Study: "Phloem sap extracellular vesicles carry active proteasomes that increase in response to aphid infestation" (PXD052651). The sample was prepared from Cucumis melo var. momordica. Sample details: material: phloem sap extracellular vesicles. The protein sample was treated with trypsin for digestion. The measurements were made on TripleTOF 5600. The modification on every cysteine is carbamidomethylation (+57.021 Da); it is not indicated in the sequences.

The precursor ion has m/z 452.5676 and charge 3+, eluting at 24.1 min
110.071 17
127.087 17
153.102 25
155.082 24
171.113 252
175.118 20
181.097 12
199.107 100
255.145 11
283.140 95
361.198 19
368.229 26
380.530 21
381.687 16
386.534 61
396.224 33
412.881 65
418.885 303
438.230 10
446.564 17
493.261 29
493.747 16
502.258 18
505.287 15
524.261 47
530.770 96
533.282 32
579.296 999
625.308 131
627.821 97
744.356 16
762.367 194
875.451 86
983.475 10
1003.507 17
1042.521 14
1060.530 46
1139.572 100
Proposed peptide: TPQWRTGPMGPK (confidence 60%)
Neutral mass: 1354.681 Da
Explained peaks: 127.087 internal GP-CO, 155.082 internal GP, 171.113 a2, 181.097 b2-H2O, 199.107 b2, 386.534 y10 3+, 418.885 y11 3+, 446.564 precursor-H2O 3+, 579.296 y10 2+, 627.821 y11 2+, 1139.572 y10-H2O